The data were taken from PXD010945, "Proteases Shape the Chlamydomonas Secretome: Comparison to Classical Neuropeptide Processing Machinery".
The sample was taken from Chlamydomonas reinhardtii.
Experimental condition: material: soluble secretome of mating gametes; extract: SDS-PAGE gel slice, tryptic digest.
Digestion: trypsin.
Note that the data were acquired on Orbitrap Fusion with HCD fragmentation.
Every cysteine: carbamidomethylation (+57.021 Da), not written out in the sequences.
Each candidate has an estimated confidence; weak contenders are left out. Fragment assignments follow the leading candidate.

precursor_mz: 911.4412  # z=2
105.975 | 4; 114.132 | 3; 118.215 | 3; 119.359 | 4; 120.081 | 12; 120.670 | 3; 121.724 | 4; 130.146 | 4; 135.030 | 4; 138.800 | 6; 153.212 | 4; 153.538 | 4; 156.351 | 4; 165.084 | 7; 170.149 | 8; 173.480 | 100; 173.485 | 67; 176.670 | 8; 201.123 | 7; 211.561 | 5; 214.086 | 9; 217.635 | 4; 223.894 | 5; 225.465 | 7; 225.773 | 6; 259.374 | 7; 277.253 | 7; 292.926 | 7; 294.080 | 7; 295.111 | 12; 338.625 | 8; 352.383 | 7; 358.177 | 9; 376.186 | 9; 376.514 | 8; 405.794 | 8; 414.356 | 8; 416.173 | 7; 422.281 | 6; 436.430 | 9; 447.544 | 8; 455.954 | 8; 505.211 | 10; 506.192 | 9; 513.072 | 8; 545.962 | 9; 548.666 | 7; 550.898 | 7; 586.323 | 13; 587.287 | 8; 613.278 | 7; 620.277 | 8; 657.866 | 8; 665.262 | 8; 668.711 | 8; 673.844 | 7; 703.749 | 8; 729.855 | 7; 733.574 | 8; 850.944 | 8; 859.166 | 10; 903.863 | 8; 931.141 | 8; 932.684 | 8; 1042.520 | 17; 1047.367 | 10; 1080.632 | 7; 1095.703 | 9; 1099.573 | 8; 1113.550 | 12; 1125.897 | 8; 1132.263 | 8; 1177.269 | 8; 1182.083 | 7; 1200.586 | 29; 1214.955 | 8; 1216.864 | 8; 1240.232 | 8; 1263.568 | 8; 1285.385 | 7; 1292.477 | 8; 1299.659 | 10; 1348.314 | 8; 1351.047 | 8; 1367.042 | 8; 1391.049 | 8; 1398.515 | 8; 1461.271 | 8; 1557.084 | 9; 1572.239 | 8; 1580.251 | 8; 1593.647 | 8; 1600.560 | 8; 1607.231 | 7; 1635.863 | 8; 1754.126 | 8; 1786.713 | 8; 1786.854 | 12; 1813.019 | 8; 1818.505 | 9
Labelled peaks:
m/z 586.323: y4+
m/z 1042.520: y9+
m/z 1113.550: y10+ +A
m/z 1200.586: y11+ +S
m/z 1299.659: y12+ +V
m/z 376.186: b3+ +EVF
m/z 358.177: b3-H2O+
m/z 505.211: b4-H2O+
m/z 201.123: a2+
m/z 120.081: immonium F
Possible sequences:
1. EVFM(ox)VSAGDGNLYLYK (0.90)
Mods: oxidation on M4; Elemental formula: C83H124N18O26S; Calculated mass: 1820.8655 Da; Mass error: +1.3 ppm; Matched intensity: 14%; Cleavages seen: 6 of 15; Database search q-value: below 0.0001; Residues the ladder does not order: E1-F3, G8-L12, Y13-K16